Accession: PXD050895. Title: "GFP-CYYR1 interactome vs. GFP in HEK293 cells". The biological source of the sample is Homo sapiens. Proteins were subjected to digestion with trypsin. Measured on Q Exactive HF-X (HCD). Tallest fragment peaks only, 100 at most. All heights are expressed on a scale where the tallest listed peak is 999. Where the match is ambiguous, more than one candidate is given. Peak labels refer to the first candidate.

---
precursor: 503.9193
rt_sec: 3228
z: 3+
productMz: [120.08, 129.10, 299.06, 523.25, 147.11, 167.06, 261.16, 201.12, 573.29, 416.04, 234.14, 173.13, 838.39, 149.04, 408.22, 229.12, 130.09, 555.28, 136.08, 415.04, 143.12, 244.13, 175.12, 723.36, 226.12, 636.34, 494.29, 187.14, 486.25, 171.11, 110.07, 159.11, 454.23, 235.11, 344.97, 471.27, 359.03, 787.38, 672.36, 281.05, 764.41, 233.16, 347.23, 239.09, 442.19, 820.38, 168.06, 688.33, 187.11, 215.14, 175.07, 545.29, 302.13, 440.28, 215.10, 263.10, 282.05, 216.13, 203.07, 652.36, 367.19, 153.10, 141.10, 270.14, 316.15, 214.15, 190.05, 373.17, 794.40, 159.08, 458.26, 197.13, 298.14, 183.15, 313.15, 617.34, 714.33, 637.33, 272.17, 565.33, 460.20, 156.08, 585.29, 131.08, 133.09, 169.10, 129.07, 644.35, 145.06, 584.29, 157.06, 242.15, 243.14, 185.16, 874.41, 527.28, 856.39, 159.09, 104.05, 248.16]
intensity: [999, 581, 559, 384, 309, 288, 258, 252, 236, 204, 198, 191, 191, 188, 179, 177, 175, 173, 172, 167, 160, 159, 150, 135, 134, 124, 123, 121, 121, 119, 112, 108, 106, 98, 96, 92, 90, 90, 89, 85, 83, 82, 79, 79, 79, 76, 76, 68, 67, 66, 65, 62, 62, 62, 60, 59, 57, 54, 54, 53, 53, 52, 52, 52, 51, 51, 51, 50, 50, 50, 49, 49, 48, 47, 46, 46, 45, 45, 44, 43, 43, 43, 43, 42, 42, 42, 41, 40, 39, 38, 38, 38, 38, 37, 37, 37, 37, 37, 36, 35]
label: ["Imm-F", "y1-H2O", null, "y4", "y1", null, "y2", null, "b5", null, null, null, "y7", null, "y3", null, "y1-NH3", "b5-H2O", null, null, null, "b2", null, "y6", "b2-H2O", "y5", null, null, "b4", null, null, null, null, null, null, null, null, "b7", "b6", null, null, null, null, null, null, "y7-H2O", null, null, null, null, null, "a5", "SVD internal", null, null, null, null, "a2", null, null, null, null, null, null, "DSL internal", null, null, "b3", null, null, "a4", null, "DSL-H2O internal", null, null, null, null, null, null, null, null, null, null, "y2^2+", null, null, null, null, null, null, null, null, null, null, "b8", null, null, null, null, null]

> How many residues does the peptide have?
Residues: 13.

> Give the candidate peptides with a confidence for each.
#1 KDEISVDSLDFNK 99%